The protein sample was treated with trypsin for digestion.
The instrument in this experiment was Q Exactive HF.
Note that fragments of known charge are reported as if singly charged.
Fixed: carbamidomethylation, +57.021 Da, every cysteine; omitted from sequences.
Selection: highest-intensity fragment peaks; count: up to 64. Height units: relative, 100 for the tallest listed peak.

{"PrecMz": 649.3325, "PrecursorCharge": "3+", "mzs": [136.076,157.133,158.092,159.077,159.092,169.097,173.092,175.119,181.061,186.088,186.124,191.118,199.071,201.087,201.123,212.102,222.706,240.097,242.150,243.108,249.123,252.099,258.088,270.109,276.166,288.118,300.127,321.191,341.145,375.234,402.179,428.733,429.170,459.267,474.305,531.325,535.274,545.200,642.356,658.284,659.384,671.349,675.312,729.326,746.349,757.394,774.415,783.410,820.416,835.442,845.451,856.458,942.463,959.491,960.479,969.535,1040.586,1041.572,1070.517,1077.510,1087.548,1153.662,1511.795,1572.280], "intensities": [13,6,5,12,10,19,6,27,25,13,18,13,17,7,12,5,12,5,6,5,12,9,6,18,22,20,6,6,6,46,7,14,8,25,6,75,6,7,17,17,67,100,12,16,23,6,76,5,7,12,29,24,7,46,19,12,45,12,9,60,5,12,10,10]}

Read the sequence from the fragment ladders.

The uncharged mass of the precursor at m/z 649.3325 (3+) is 1944.976 Da.

y ions: C-terminus first, starting mass water plus a proton (19.018):
y1 175.119: +156.101 = R
y2 276.166: +101.047 = T
y3 375.234: +99.068 = V
y4 474.305: +99.071 = V
y5 531.325: +57.020 = G
y6 659.384: +128.059 = Q
y7 774.415: +115.031 = D
y8 845.451: +71.036 = A
y9 959.491: +114.040 = N
y10 1087.548: +128.057 = Q
Remainder from the last y ion to MH+: 858.43 = residues not identified by this step

b series (read from the N-terminus; start 1.007, a proton):
b? 186.088: +185.081 = tentatively A + N, or G + Q, order unknown
b? 300.127: +114.039 = N
b? 675.312: +375.185 = residues not identified by this step
b? 746.349: +71.037 = A

Across the two ladders, b 746.349 to the complement of y 1087.548: 113.09 = L/I

These steps get as far as <185.081>N<375.185>ALQNADQGVVTR, leaving the gaps open. L = Leu or Ile.

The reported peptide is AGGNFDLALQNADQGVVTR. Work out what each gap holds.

Gap 185.081 -> AGG (185.080)
Gap 375.185 -> FDL (375.179)
The peptide's calculated mass is 1944.965 Da.

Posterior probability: 0.90
Matched peaks:
m/z 158.092: a3
m/z 175.119: y1
m/z 186.088: b3
m/z 201.123: internal VT
m/z 242.150: internal LQ
m/z 243.108: internal QN
m/z 276.166: y2
m/z 300.127: b4
m/z 321.191: y6-H2O^2
m/z 375.234: y3
m/z 429.170: internal QNAD
m/z 474.305: y4
m/z 531.325: y5
m/z 535.274: y10-H2O^2
m/z 545.200: b6-NH3
m/z 642.356: y6-NH3
m/z 658.284: b7-NH3
m/z 659.384: y6
m/z 675.312: b7
m/z 729.326: b8-NH3
m/z 746.349: b8
m/z 757.394: y7-NH3
m/z 774.415: y7
m/z 845.451: y8
m/z 942.463: y9-NH3
m/z 959.491: y9
m/z 1070.517: y10-NH3
m/z 1087.548: y10